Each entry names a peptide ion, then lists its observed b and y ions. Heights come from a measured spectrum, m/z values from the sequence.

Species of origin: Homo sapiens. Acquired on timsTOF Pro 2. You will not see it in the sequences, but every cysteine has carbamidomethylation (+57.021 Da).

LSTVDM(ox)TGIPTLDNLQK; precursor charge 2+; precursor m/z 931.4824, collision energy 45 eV
388.2554 <12> [y3]
502.2984 <29> [y4]
516.2664 <38> [b5]
617.3253 <29> [y5]
663.3018 <45> [b6]
730.4094 <21> [y6]
764.3495 <36> [b7]
821.3710 <41> [b8]
831.4570 <52> [y7]
928.5098 <100> [y8]
934.4550 <41> [b9]
1041.5939 <29> [y9]
1098.6154 <36> [y10]
1132.5554 <31> [b11]
1199.6631 <24> [y11]
1245.6395 <68> [b12]
1346.6985 <29> [y12]
1461.7253 <23> [y13]
1474.7094 <50> [b14]
1587.7935 <38> [b15]
1661.8414 <21> [y15]

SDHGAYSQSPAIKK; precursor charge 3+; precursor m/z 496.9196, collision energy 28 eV
275.2078 <80> [y2]
278.6945 <80> [y5^2+]
388.2918 <28> [y3]
429.7558 <38> [y8^2+]
468.1837 <56> [b5]
556.3817 <93> [y5]
575.3168 <64> [y11^2+]
631.2471 <66> [b6]
643.4138 <100> [y6]
718.2791 <29> [b7]
771.4723 <32> [y7]
846.3376 <84> [b8]
858.5043 <72> [y8]
1101.4596 <7> [b11]

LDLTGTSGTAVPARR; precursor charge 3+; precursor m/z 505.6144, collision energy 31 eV
402.2572 <23> [y3]
414.2459 <53> [y8^2+]
443.2500 <20> [b4]
457.7620 <100> [y9^2+]
499.3099 <32> [y4]
508.2858 <66> [y10^2+]
536.7965 <98> [y11^2+]
587.3204 <89> [y12^2+]
598.3784 <26> [y5]
643.8624 <69> [y13^2+]
669.4155 <19> [y6]
670.8621 <38> [b14^2+]
701.3759 <39> [y14^2+]
770.4631 <15> [y7]
914.5167 <48> [y9]

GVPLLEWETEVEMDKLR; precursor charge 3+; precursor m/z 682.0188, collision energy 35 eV
331.6863 <66> [y5^2+]
416.2980 <42> [y3]
445.7419 <58> [y7^2+]
531.3250 <35> [y4]
560.7870 <66> [y9^2+]
662.3654 <42> [y5]
718.3480 <67> [y11^2+]
782.8692 <100> [y12^2+]
791.4080 <42> [y6]
839.4113 <62> [y13^2+]
890.4764 <36> [y7]
895.9533 <49> [y14^2+]
924.4825 <42> [b8]
944.4797 <69> [y15^2+]
1019.5190 <18> [y8]
1120.5667 <70> [y9]
1249.6093 <39> [y10]

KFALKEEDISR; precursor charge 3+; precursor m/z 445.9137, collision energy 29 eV
375.2350 <74> [y3]
460.2918 <62> [b4]
490.2620 <57> [y4]
530.7853 <85> [y9^2+]
604.3195 <100> [y10^2+]
619.3046 <61> [y5]
748.3472 <49> [y6]
876.4421 <66> [y7]
989.5262 <65> [y8]
1060.5634 <56> [y9]

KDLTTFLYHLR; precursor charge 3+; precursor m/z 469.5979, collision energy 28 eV
288.2030 <27> [y2]
424.7425 <45> [y6^2+]
425.2619 <100> [y3]
475.2664 <70> [y7^2+]
525.7902 <58> [y8^2+]
559.3086 <43> [b5]
588.3253 <53> [y4]
701.4093 <60> [y5]
706.3770 <35> [b6]
819.4611 <48> [b7]
848.4777 <34> [y6]
949.5254 <36> [y7]
982.5244 <15> [b8]
1050.5731 <59> [y8]

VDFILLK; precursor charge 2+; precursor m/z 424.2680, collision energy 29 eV
215.1026 <31> [b2]
260.1969 <23> [y2]
362.1711 <26> [b3]
373.2809 <17> [y3]
486.3650 <39> [y4]
633.4334 <50> [y5]
748.4603 <100> [y6]